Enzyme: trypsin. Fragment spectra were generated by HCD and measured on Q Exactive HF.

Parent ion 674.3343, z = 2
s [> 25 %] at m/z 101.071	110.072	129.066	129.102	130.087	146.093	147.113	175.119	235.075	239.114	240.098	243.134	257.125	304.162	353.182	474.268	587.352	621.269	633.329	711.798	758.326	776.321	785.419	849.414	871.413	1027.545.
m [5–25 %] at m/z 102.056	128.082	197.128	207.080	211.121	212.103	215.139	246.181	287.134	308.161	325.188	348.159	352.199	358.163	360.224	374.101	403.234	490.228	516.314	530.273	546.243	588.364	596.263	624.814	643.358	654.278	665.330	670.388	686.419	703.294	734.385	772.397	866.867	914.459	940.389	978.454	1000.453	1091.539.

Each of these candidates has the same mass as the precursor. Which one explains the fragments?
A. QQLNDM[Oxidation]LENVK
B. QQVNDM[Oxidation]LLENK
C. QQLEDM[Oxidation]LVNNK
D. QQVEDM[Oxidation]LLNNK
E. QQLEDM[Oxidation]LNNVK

Option E. For the b and y ions, the match counts are 6 for A, 3 for B, 8 for C, 3 for D and 10 for E.

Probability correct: 99%
Peaks accounted for:
147.113	y1 +K
246.181	y2 +V
360.224	y3 +N
474.268	y4 +N
587.352	y5 +L
734.385	y6 +M[Oxidation]
849.414	y7 +D
978.454	y8 +E
1091.539	y9 +L
257.125	b2 +QQ
129.102	y1-H2O
130.087	y1-NH3
670.388	y6-CH4SO
785.419	y7-CH4SO
914.459	y8-CH4SO
1027.545	y9-CH4SO
239.114	b2-H2O
240.098	b2-NH3
352.199	b3-H2O
353.182	b3-NH3
596.263	b5-H2O
101.071	a1
665.330	precursor-H2O++
358.163	internal-LED
102.056	Imm-E
Probable second peptide in the scan: M[Oxidation]SLELHMADER (2+), giving y1 175.119, b2 235.075, y2 304.162, b3 348.159, y4 490.228, y5 621.269, y6 758.326, y7 871.413, y8 1000.453